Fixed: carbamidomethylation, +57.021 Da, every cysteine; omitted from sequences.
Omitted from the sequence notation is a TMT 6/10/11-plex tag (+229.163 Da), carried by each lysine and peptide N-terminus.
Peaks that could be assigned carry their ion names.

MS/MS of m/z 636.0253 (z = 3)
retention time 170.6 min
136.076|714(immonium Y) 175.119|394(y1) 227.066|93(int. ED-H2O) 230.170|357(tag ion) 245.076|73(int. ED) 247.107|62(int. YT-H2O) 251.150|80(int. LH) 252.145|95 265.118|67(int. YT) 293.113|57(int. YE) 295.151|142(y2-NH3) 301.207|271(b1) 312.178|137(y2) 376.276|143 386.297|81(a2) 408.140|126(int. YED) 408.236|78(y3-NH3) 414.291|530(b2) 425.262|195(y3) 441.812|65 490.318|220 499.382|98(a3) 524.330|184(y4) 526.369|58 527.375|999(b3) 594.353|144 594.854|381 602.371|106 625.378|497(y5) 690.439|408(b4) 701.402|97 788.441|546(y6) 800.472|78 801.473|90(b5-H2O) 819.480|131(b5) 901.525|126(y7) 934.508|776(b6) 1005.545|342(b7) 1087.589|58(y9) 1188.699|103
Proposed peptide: ALLYEDALYTVLHR (99%)
Chemical formula: C86[13C]4H141N20[15N]O24
Precursor mass error: -1.2 ppm
Intensity explained: 84%
Backbone bonds with an ion: 13 of 13
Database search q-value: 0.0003
Source protein: Protein unc-13 homolog D (UNC13D, Q70J99)
Protein's organism: Homo sapiens
Residues whose order the peaks leave open: none

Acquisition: The sample was prepared from Homo sapiens. Digestion was done with trypsin. Instrument used: Q Exactive. Fragmentation used: HCD.